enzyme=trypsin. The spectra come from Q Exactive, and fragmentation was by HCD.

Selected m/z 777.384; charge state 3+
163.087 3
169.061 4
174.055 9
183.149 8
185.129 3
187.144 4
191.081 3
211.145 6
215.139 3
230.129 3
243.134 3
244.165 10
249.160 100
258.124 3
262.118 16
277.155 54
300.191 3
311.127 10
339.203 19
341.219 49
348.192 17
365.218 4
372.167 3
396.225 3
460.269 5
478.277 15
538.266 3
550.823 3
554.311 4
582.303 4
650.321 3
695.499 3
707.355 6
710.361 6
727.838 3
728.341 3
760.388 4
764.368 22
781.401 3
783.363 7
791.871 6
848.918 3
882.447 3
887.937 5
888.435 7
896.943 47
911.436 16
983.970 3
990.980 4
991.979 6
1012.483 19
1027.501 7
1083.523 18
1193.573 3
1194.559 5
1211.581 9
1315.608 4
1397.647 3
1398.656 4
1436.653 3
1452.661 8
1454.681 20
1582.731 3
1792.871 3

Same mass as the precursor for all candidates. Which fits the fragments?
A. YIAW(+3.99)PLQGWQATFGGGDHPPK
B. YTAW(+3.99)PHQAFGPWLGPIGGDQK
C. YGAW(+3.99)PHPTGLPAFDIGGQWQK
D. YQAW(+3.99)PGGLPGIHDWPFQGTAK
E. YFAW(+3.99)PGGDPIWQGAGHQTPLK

YIAW(+3.99)PLQGWQATFGGGDHPPK, candidate A. b and y ions that find a matching peak: 21 for A, 0 for B, 0 for C, 3 for D and 0 for E.

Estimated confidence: 90%
Peak labels:
249.160 a2
277.155 b2
341.219 y3
896.943 y17 2+
764.368 y8
1454.681 y14
339.203 internal PLQ
1012.483 y10
1083.523 y11
348.192 b3
262.118 internal AW(+3.99)
911.436 y9
478.277 y4
244.165 y2
1211.581 y12
183.149 internal PL-CO
888.435 y17-NH3 2+
1027.501 y19 2+
783.363 y15-NH3 2+
710.361 internal PLQGWQ
211.145 internal PL
991.979 y18 2+
791.871 y15 2+
1194.559 y12-NH3
460.269 y4-H2O
887.937 y17-H2O 2+
582.303 internal PLQGW
1398.656 y13 M+1
1582.731 y15
1792.871 y17
1397.647 y13
728.341 y14 2+ M+1
650.321 y6
538.266 b4
1193.573 y12-H2O
727.838 y14 2+
396.225 internal PLQG
372.167 internal QGW
185.129 internal IA